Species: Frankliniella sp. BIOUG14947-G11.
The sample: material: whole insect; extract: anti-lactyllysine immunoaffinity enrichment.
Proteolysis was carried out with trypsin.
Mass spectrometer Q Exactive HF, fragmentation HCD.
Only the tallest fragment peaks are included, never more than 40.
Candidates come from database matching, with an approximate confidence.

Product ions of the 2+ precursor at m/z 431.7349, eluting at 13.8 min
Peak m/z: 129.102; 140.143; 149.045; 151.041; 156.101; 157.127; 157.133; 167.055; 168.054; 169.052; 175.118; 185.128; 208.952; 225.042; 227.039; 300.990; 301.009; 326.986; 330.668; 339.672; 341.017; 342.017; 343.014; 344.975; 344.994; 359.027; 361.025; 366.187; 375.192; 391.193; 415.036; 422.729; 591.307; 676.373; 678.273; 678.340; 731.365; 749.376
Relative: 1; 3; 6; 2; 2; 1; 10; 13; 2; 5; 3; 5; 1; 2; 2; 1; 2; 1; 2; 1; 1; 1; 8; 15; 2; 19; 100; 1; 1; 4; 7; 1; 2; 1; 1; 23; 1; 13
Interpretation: LASK[Lactyl]TDR [90%]
PTMs: lactylation on K4
Calculated monoisotopic mass: 861.4556 Da
Backbone bonds with an ion: 5 of 6
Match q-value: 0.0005
Source protein: Apolipophorins (LOC113210405, A0A9C6UD72)
Measured neutral mass: 861.455 Da
Residues the ladder does not order: T5-D6
Annotated peaks: 157.13 is a2, 175.12 is y1, 185.13 is b2, 330.67 is y5-H2O++, 339.67 is y5++, 366.19 is y6-H2O++, 375.19 is y6++, 391.19 is y3, 422.73 is precursor-H2O++, 591.31 is y4, 678.34 is y5, 731.37 is y6-H2O, 749.38 is y6